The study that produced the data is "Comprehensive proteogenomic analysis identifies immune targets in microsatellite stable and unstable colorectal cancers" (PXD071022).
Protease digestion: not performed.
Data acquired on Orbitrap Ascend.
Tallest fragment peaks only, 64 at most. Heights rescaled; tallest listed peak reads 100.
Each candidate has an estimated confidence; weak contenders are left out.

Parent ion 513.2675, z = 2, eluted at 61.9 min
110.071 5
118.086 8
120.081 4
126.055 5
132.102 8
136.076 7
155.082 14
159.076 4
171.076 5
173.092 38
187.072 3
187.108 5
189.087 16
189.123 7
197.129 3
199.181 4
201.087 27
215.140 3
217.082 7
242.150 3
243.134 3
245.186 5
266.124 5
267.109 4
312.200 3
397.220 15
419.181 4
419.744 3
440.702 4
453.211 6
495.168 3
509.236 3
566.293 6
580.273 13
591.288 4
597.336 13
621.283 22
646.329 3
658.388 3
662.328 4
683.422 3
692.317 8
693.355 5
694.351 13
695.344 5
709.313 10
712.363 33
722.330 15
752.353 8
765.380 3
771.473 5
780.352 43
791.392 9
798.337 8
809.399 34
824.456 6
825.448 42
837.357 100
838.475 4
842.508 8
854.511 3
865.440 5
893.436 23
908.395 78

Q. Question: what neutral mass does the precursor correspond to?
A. Taking the proton mass 1.00728 off the m/z and then multiplying by 2 gives 1024.520 Da.

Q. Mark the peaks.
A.
  132.102 y1 +L
  397.220 y3 +HQ
  597.336 y5 +SI
  712.363 y6 +D
  825.448 y7 +I
  201.087 b2 +AE
  242.150 y2-H2O
  243.134 y2-NH3
  694.351 y6-H2O
  695.344 y6-NH3
  173.092 a2
  453.211 int DSIH
  110.071 H immonium

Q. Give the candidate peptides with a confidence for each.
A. AEIDSIHQL (99%)
Probable second peptide in the scan: SEFRAMDAV, charge 2, m/z 513.24; its peaks: y1 118.086, y2 189.123, b2 217.082, b5 591.288, y6 662.328, b6 722.330, y7 809.399, b7 837.357, b8 908.395